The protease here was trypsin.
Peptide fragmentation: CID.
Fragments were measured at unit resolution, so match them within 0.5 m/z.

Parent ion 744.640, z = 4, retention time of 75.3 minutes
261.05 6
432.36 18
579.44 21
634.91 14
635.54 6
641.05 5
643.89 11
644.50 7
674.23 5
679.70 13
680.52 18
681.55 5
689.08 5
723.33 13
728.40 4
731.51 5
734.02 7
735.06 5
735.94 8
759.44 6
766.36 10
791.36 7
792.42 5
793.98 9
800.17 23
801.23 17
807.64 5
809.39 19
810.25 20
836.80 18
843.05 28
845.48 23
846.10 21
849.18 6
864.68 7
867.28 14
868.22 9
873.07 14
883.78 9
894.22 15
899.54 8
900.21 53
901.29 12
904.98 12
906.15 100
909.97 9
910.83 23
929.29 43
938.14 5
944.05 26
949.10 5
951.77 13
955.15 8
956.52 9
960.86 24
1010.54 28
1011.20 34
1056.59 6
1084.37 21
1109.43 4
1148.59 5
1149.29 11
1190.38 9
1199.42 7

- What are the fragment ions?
  432.36 y4, 579.44 y5 +F, 680.52 y6 +T, 809.39 y7 +E, 956.52 y8 +F, 689.08 y11^2+ +KEY, 810.25 y13^2+ +EI, 845.48 y14^2+ +A, 909.97 y15^2+ +E, 960.86 y16^2+ +T, 1109.43 y19^2+ +PSL, 873.07 y23^3+, 906.15 y24^3+ +V, 955.15 y25^3+ +F, 644.50 b6, 759.44 b7 +D, 1056.59 b10 +PSL, 643.89 b12^2+ +TE, 679.70 b13^2+ +A, 864.68 b16^2+ +EIK, 929.29 b17^2+ +E, 1010.54 b18^2+ +Y, 1084.37 b19^2+ +F, 723.33 b19^3+, 1148.59 b20^2+ +E, 766.36 b20^3+, 1199.42 b21^2+ +T, 944.05 b25^3+, 951.77 y16-H2O^2+, 900.21 y24-H2O^3+, 1190.38 b21-H2O^2+, 731.51 a7, 681.55 y6 iso1

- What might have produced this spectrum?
  IFVGKVDPSLTEAEIKEYFETFGEVK - 99%

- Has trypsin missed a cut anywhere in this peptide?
  Yes: after K5 and K16 (2 in all).

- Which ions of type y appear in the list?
  y4, y5, y6, y7, y8, y11, y13, y14, y15, y16, y19, y23, y24 and y25.

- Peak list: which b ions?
  b6, b7, b10, b12, b13, b16, b17, b18, b19, b20, b21 and b25.

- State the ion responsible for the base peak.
  m/z: 906.15 | Ion: y24^3+ | Description: the last 24 residues (VGKVDPSLTEAEIKEYFETFGEVK), charge 3+